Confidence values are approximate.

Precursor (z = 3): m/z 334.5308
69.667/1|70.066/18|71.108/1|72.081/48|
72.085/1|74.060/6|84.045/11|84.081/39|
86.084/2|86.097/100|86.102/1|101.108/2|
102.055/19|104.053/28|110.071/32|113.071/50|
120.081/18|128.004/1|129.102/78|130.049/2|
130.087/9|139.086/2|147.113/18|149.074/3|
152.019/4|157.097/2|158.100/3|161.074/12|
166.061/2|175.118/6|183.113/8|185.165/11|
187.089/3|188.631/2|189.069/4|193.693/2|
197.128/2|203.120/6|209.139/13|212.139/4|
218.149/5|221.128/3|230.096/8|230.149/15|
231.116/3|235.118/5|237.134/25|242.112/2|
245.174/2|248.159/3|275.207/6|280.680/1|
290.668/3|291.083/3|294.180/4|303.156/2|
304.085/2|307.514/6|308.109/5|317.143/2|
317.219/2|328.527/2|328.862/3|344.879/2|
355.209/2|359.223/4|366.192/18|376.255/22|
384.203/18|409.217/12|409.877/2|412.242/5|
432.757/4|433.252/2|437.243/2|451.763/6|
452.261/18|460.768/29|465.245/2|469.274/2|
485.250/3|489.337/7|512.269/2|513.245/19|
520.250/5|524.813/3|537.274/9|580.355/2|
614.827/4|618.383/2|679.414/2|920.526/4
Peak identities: immonium L/I 86.097; y1-18 129.102; immonium V 72.081; immonium K-17 84.081; immonium H 110.071; b2 237.134; y3 376.255; b4 513.245; immonium E 102.055; b3-18 366.192; immonium F 120.081; y1 147.113; b3 384.203; int TK 230.149; a2 209.139; immonium E-18 84.045; y1-17 130.087; y4 489.337; y2 275.207; y1^2 74.060; int TK-18 212.139; a4 485.250; y4^2 245.174; y5 618.383; parent-18^3 328.527; y3^2 188.631; immonium K 101.108
Top hit: HVFEITKK
Confidence in the match: firm, 99%
Mods: none
Calculated monoisotopic mass: 1000.5706 Da
Precursor error: +0.0 ppm
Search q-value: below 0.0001

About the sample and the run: Species sampled: Maribacter sp. MAR_2009_72. The sample: strain: MAR_2009_72 (DSM 29384); material: cells; medium: HaHa_100V with 0.3 g/L casamino acids; treatment: galactose; dose: 2 g/L; time: harvest at OD600 0.25. Digest: trypsin. Fragmentation by HCD; spectra measured on Q Exactive HF.